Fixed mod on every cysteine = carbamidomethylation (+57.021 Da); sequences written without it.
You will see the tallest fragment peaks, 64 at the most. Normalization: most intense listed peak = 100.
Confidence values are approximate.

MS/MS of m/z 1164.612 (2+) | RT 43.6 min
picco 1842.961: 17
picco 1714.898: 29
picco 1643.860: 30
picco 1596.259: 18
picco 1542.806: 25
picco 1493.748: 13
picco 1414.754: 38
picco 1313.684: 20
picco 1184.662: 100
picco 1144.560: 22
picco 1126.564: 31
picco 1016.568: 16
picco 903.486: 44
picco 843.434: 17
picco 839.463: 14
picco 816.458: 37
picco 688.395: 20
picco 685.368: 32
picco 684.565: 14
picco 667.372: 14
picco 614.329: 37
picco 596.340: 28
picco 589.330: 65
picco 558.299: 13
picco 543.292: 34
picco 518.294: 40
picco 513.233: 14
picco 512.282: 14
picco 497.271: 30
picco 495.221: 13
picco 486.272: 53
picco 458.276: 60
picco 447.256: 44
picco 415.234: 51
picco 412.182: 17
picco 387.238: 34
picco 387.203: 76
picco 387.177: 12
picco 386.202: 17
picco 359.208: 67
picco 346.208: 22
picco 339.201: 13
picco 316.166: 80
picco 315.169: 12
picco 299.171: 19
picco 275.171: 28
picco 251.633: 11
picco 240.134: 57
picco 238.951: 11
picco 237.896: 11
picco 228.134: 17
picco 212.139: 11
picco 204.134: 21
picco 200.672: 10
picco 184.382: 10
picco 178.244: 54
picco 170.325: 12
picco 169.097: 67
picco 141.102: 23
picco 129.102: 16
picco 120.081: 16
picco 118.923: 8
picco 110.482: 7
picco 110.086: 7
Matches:
1. APAFVQATGATEPALSGAVAATAAGK	secure, 99%
PTMs: none; Molecular formula: C102H166N28O34; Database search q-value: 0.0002; Measured neutral mass: 2327.209 Da; Peptide ends: one end was not made by the enzyme; Residues the ladder does not order: A1-P2, T11-E12, P13-A14, G17-A18, G25-K26
Ions assigned: {"Imm-F": 120.081, "y1-H2O": 129.102, "a2": 141.102, "b2": 169.097, "y2": 204.134, "a3": 212.139, "internal-VQ": 228.134, "b3": 240.134, "y3": 275.171, "internal-VQA": 299.171, "internal-SGAV": 315.169, "internal-PAF": 316.166, "y4": 346.208, "a4": 359.208, "b4": 387.203, "internal-PAFV": 415.234, "y5": 447.256, "a5": 458.276, "b5": 486.272, "internal-PALSGA": 497.271, "y6": 518.294, "internal-PAFVQ": 543.292, "y7": 589.330, "b6": 614.329, "b7": 685.368, "y8": 688.395, "y10": 816.458, "b9": 843.434, "y11": 903.486, "y12": 1016.568, "b12": 1144.560, "y14": 1184.662, "y16": 1414.754, "y18": 1542.806, "y19": 1643.860, "y20": 1714.898, "y21": 1842.961}

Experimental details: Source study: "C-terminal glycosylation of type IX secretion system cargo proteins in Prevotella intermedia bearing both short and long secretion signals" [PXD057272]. The sample was obtained from Prevotella intermedia ATCC 25611 = DSM 20706. The study characterises C-terminal glycosylation and signal cleavage of type IX secretion system cargo proteins in Prevotella intermedia, which carry short or long C-terminal signal domains. Membrane and outer membrane vesicle fractions were partially deglycosylated, separated by SDS-PAGE into gel segments and analysed by LC-MS/MS; culture fluid proteins below 10 kDa were analysed to locate cleavage sites. Recorded for this sample: strain: ATCC 25611; medium: brain-heart infusion and tryptic soy broth with hemin, vitamin K and cysteine; time: 24 h growth. The enzyme used for digestion was trypsin. The mass spectrometer used for acquisition was Orbitrap Fusion Lumos.